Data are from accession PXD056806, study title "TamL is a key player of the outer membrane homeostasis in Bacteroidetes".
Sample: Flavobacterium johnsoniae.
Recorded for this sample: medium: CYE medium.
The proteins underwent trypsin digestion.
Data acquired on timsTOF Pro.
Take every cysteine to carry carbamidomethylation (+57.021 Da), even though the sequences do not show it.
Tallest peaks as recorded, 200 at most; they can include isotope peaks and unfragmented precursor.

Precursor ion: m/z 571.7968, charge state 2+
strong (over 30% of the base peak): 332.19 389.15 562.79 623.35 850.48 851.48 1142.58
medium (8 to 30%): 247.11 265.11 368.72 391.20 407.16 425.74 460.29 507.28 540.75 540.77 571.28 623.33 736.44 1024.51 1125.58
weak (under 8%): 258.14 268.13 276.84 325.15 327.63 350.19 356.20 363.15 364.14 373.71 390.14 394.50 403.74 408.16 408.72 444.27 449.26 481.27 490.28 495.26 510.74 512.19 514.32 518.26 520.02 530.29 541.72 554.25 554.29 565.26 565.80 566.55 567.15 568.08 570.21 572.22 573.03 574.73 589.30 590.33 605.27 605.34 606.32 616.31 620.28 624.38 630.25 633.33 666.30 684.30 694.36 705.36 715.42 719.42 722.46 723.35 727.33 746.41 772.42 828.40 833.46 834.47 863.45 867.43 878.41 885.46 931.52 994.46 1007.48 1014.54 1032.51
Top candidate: EYNIYKGQK
Conf.: 99%
PTMs: none | Formula: C52H79N13O16 | Monoisotopic mass: 1141.5768 Da | Explained intensity: 55% | Bonds covered: 6 of 8 | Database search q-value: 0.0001 | Neutral mass: 1141.579 Da | Order not shown by the fragments: G7-K9
Peak labels:
mz,ion
332.19,y3 +GQK
460.29,y4 +K
623.35,y5 +Y
736.44,y6 +I
368.72,y6++
850.48,y7 +N
425.74,y7++
507.28,y8++ +Y
407.16,b3 +EYN
258.14,y2-NH3
606.32,y5-NH3
719.42,y6-NH3
833.46,y7-NH3
389.15,b3-H2O
390.14,b3-NH3
265.11,a2
562.79,p-H2O++
391.20,internal YNI
408.16,b3 iso1
834.47,y7-NH3 iso1
851.48,y7 iso1